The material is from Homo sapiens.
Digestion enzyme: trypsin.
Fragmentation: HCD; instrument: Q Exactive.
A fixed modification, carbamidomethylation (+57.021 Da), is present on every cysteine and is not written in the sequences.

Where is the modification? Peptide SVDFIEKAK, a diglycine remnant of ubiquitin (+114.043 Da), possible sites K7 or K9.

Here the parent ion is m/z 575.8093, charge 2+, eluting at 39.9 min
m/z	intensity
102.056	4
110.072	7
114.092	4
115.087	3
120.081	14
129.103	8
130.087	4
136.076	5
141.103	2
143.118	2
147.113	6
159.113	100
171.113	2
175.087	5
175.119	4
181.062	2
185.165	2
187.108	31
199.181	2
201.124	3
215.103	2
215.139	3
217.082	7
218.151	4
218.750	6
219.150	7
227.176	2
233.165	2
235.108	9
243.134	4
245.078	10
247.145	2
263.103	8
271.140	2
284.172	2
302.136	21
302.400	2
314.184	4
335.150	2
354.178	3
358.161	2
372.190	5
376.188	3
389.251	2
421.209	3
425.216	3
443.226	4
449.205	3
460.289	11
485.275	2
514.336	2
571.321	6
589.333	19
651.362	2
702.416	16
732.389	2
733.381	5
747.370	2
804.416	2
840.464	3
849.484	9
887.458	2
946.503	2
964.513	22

The location is K7: SVDFIEK[GG]AK. The evidence from y1 at 147.113 and y2 at 218.151 fits K7 and not K9.

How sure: near certain
Annotation: y1 147.113; y2 218.151; y3 460.289; y4 589.333; y5 702.416; y6 849.484; y7 964.513; b2 187.108; b3 302.136; b4 449.205; y1-H2O 129.103; y1-NH3 130.087; y2-NH3 201.124; y4-H2O 571.321; y7-H2O 946.503; a2 159.113; a4 421.209; int VD 215.103; int IE-CO 215.139; int DF-CO 235.108; int IE 243.134; int DF 263.103; int K[GG]A 314.184; int EK[GG]-H2O 354.178; int EK[GG] 372.190; int DFI 376.188; int EK[GG]A-H2O 425.216; int EK[GG]A 443.226; int IEK[GG] 485.275; imm. E 102.056; imm. F 120.081